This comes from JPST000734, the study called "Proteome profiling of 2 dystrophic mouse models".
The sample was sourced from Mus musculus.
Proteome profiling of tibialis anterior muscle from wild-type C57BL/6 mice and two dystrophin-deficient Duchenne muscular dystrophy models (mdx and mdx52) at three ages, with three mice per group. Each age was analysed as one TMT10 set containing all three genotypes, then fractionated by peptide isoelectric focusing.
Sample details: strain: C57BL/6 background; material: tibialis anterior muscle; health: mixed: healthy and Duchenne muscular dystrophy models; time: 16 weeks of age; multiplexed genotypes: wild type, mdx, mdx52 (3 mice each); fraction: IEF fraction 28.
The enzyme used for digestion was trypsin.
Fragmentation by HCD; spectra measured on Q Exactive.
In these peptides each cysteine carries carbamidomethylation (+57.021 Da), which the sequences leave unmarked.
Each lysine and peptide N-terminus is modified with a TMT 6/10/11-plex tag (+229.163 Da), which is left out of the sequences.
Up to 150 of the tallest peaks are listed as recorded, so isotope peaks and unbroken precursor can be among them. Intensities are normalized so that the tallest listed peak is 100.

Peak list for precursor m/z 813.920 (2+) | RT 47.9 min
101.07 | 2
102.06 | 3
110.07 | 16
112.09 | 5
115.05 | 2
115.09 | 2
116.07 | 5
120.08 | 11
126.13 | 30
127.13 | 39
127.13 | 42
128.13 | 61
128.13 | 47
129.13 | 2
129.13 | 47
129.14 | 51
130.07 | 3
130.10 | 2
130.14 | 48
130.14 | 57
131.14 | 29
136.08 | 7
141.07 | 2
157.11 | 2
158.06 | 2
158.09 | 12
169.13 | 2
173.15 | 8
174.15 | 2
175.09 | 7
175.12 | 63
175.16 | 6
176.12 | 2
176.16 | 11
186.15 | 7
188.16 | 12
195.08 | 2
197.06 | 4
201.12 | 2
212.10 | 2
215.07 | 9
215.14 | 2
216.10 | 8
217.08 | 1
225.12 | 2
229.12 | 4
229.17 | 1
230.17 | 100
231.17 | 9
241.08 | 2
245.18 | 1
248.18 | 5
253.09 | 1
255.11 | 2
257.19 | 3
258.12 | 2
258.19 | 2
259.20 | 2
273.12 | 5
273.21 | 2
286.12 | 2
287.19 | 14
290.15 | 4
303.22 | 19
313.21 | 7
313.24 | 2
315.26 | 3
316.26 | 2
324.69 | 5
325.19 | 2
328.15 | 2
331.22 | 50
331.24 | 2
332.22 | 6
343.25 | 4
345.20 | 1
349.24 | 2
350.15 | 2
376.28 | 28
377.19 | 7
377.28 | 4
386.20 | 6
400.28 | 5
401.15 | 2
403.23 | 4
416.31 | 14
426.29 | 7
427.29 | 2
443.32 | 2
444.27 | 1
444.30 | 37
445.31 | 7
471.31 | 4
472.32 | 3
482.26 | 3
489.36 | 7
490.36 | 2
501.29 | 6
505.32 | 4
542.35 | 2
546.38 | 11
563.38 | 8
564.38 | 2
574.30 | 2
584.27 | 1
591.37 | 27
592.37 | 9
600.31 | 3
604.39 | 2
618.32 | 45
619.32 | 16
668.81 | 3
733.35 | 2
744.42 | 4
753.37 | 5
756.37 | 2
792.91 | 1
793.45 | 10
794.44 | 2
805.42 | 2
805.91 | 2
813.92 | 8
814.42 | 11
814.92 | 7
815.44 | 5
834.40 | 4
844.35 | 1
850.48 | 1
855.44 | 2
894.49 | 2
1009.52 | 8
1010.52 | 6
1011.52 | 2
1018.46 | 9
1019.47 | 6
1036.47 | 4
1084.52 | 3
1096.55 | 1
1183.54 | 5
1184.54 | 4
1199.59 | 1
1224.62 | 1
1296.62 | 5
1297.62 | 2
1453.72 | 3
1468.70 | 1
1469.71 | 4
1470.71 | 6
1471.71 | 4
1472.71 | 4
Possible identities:
- TIFW(ox)TDSQLDR - 90%
Modified residues: oxidation on W4
Monoisotopic mass: 1625.8252 Da
Protein: Nidogen-1 (Nid1, P10493)
Position in protein: 1032-1042
Organism: Mus musculus
Order taken from the database: none
Assigned peaks: 101.07 = immonium Q; 112.09 = immonium R-NH3; 120.08 = immonium F; 126.13 = tag reporter; 127.13 = tag reporter; 127.13 = tag reporter; 128.13 = tag reporter; 128.13 = tag reporter; 129.13 = tag reporter; 129.13 = tag reporter; 129.14 = tag reporter; 130.14 = tag reporter; 130.14 = tag reporter; 131.14 = tag reporter; 157.11 = y1-H2O; 158.09 = y1-NH3; 175.12 = y1; 176.12 = y1 M+1; 201.12 = int(LD-CO); 216.10 = int(SQ); 217.08 = int(TD); 229.12 = int(LD); 230.17 = tag ion; 231.17 = tag ion M+1; 273.12 = y2-NH3; 290.15 = y2; 303.22 = a1; 331.22 = b1; 332.22 = b1 M+1; 350.15 = int(FW(ox)); 386.20 = y3-NH3; 403.23 = y3; 416.31 = a2; 426.29 = b2-H2O; 427.29 = b2-H2O M+1; 444.30 = b2; 445.31 = b2 M+1; 563.38 = a3; 564.38 = a3 M+1; 591.37 = b3; 592.37 = b3 M+1; 600.31 = y5-H2O; 618.32 = y5; 619.32 = y5 M+1; 733.35 = y6; 793.45 = b4; 813.92 = prec++; 814.42 = prec++ M+1; 814.92 = prec++ M+2; 834.40 = y7; 894.49 = b5; 1009.52 = b6; 1010.52 = b6 M+1; 1011.52 = b6 M+2; 1018.46 = y8-H2O; 1019.47 = y8-H2O M+1; 1036.47 = y8; 1096.55 = b7; 1183.54 = y9; 1184.54 = y9 M+1; 1224.62 = b8; 1296.62 = y10; 1297.62 = y10 M+1